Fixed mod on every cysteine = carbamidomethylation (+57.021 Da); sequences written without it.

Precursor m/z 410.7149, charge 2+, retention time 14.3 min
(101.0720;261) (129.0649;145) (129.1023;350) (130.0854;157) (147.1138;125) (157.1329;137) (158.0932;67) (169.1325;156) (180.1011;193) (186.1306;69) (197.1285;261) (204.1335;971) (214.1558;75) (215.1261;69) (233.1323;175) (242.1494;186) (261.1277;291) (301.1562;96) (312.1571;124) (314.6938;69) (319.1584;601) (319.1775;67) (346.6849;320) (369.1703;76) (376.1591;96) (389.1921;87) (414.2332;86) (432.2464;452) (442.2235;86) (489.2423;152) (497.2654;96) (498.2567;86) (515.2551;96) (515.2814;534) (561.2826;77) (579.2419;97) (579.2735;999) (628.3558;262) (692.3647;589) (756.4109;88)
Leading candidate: GAIM[+15.9949]LDGK
Confidence: very strong, 99%
Elemental formula: C34H61N9O12S
Calculated mass: 819.4160 Da
Explained intensity: 79%
Bonds covered: 6 of 7
Order not shown by the fragments: G1-A2
Marked peaks:
* 101.0720 = a2
* 129.0649 = b2
* 129.1023 = y1-H2O
* 130.0854 = y1-NH3
* 147.1138 = y1
* 204.1335 = y2
* 214.1558 = a3
* 233.1323 = internal-IM[+15.9949]-CO
* 242.1494 = b3
* 261.1277 = internal-IM[+15.9949]
* 301.1562 = y3-H2O
* 319.1584 = y3
* 346.6849 = y6^2
* 376.1591 = internal-M[+15.9949]LD
* 389.1921 = b4
* 414.2332 = y4-H2O
* 432.2464 = y4
* 489.2423 = internal-IM[+15.9949]LD
* 515.2814 = y5-CH4SO
* 561.2826 = y5-H2O
* 579.2735 = y5
* 628.3558 = y6-CH4SO
* 692.3647 = y6

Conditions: Experimental condition: organism: Mycobacterium bovis BCG; medium: Sauton medium; extract: SDS-PAGE gel band, in-gel trypsin digest. Proteins were subjected to digestion with trypsin. The data come from TripleTOF 5600.